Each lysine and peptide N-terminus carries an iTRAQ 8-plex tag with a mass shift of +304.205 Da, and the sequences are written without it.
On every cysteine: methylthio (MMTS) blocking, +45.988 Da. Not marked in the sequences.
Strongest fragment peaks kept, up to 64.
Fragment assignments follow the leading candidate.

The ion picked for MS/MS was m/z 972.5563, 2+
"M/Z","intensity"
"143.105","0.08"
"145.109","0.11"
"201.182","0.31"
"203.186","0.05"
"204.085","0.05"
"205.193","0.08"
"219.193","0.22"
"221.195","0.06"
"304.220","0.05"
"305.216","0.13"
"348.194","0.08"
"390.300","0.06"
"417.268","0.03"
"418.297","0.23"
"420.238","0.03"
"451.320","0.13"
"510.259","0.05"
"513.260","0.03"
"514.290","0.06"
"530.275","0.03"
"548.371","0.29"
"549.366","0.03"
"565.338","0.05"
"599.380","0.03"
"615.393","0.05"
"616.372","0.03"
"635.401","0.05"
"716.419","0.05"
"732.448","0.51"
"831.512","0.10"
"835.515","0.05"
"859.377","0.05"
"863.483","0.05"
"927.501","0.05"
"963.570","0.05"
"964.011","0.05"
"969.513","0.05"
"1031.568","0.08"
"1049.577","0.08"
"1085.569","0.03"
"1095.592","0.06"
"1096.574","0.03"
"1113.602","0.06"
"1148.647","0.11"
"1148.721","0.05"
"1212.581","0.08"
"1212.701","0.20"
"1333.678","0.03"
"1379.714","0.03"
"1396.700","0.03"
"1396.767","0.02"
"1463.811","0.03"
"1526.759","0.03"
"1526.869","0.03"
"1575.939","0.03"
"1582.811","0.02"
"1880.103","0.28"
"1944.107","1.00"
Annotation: p at 1944.107, y4 at 732.448, y2 at 548.371, b1 at 418.297, y1 at 451.320, y5 at 831.512, b7 at 1113.602, a1 at 390.300, b7-H2O at 1095.592, b5 at 927.501, b2 at 565.338, y3 at 635.401, p-H2O^2 at 963.570, b10-NH3 at 1379.714, b7-NH3 at 1096.574, b10 at 1396.767
Possible sequences: {"IM(ox)NTFSVVPSPK": "secure"}
Modified residues: oxidation on M2; Formula: C74[13C]14H146N20[15N]2O24S; Bonds covered: 8 of 11; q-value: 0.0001; Precursor neutral mass: 1943.098 Da

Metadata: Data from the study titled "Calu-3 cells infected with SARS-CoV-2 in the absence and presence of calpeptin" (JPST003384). The sample is from Homo sapiens. Sample conditions: strain: Calu-3; material: cells. The proteins had been digested by trypsin. The spectra were recorded on TripleTOF 5600.